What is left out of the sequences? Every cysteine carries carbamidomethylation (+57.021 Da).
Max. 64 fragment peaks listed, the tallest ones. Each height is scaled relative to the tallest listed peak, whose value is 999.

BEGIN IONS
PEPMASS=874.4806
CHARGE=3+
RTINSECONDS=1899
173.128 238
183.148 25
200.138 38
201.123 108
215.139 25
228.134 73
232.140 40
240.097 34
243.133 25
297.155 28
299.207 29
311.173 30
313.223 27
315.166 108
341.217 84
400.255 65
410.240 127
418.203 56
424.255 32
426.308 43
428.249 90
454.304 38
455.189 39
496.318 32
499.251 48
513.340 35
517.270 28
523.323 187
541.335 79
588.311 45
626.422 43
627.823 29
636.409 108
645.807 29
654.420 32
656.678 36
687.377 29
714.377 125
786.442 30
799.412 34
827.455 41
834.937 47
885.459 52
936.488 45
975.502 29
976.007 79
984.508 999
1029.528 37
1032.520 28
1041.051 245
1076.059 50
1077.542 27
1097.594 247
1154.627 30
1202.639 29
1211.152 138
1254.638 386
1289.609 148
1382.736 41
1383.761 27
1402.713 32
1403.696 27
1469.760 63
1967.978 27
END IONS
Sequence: TVGGILLPTTAQSKPQGGEVVAVGEGR, almost certain, 99%
Theoretical neutral mass: 2620.4184 Da | Error: +0.6 ppm | Intensity explained: 79% | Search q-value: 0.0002
Fragment ions:
232.14	y2
418.20	y4
517.27	y5
588.31	y6
687.38	y7
786.44	y8
1029.53	y11
1254.64	y13
627.82	y13²⁺
1382.74	y14
1469.76	y15
799.41	y16²⁺
834.94	y17²⁺
885.46	y18²⁺
984.51	y20²⁺
1041.05	y21²⁺
1097.59	y22²⁺
1211.15	y25²⁺
201.12	b2
315.17	b4
428.25	b5
541.34	b6
654.42	b7
975.50	y20-H2O²⁺
976.01	y20-NH3²⁺
1202.64	y25-NH3²⁺
297.16	b4-H2O
410.24	b5-H2O
523.32	b6-H2O
636.41	b7-H2O
173.13	a2
400.26	a5
513.34	a6
626.42	a7
228.13	int GGI
341.22	int GGIL
499.25	int PTTAQ

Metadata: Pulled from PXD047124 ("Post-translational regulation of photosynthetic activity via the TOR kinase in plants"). This sample is of Nicotiana benthamiana origin. Sample conditions: material: leaf. For digestion, trypsin was used. For these measurements the instrument was Q Exactive and fragmentation was done by HCD.